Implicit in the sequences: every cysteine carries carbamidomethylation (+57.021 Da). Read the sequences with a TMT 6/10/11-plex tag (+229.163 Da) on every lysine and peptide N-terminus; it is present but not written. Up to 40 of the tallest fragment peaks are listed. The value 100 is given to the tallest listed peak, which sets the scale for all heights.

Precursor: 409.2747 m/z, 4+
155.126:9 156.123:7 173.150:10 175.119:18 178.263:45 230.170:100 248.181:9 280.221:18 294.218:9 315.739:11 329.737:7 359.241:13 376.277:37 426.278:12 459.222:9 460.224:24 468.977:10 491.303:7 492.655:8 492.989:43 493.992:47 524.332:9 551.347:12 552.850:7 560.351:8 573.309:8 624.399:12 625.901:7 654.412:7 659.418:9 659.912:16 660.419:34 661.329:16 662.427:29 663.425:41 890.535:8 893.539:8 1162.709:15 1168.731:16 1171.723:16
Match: KAAGKDK
Match probability: 90%
Formula: C62[13C]16H136N14[15N]4O18 | Share of listed intensity explained: 23% | Cleavages seen: 4 of 6 | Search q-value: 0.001 | Precursor neutral mass: 1633.070 Da | Order not shown by the fragments: A3-K5
Fragment annotation:
155.126 9 unassigned
156.123 7 unassigned
173.150 10 unassigned
175.119 18 unassigned
178.263 45 unassigned
230.170 100 whole tag
248.181 9 unassigned
280.221 18 unassigned
294.218 9 b1++
315.739 11 unassigned
329.737 7 b2++
359.241 13 unassigned
376.277 37 y1
426.278 12 unassigned
459.222 9 unassigned
460.224 24 unassigned
468.977 10 unassigned
491.303 7 y2
492.655 8 unassigned
492.989 43 unassigned
493.992 47 unassigned
524.332 9 y6++
551.347 12 unassigned
552.850 7 unassigned
560.351 8 unassigned
573.309 8 unassigned
624.399 12 unassigned
625.901 7 unassigned
654.412 7 unassigned
659.418 9 unassigned
659.912 16 unassigned
660.419 34 unassigned
661.329 16 unassigned
662.427 29 unassigned
663.425 41 unassigned
890.535 8 unassigned
893.539 8 unassigned
1162.709 15 unassigned
1168.731 16 unassigned
1171.723 16 unassigned

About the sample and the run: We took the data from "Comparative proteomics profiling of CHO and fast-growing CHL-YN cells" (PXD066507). Source organism: Cricetulus griseus. Experimental condition: tmt channels: CHO-K1-IgG cells, CHL-YN-IgG cells, lung tissue (triplicates); fraction: 24. Proteolysis: trypsin. Spectra from Orbitrap Fusion Lumos, fragmentation method HCD.